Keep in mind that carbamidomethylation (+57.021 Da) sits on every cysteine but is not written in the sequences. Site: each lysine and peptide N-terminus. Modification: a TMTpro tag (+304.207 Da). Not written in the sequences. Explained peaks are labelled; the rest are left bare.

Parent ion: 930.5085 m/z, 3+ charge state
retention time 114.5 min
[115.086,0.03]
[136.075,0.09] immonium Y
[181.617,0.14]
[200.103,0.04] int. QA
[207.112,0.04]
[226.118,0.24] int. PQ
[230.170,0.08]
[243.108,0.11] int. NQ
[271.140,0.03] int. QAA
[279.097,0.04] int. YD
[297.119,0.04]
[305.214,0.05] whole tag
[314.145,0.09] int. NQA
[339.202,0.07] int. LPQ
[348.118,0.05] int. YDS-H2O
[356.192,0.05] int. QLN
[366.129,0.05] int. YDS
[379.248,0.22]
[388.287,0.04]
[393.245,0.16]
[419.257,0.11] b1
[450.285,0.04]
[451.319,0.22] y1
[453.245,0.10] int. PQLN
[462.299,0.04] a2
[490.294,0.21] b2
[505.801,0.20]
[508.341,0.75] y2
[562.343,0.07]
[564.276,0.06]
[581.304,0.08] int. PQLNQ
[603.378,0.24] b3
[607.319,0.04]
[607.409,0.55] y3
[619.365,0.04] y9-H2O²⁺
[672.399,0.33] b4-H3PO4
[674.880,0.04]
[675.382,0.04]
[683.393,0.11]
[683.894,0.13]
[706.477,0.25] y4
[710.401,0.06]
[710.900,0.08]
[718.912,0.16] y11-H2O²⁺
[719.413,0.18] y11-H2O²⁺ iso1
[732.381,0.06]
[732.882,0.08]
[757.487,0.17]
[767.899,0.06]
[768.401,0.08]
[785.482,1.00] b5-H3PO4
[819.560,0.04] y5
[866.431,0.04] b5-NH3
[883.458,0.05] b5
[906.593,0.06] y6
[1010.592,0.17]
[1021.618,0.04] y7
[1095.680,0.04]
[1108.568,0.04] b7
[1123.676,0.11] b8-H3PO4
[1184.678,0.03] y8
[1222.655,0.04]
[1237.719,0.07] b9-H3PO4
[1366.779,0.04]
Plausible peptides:
* NAIS[Phospho]LPQLNQAAYDSLVVGK, 99%
Formula: C109[13C]14H204N27[15N]4O39P; Calculated mass: 2788.5021 Da; Error: +0.5 ppm; Matched intensity: 71%; Bond coverage: 13 of 19; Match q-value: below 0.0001; Source protein: Cdc42 effector protein 1 (CDC42EP1, Q00587); Position in protein: 118-137; Neutral mass: 2788.504 Da; Order not fixed by the main ion series: S4-L5, P6-Q7, L8-A12

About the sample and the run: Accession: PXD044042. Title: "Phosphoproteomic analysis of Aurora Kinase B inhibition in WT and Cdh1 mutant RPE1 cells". The material is from Homo sapiens. Sample details: strain: RPE1; material: cells; tmt mix: wild type and Cdh1 mutant, barasertib and untreated. The protein sample was treated with trypsin for digestion. These are HCD spectra acquired on Orbitrap Eclipse.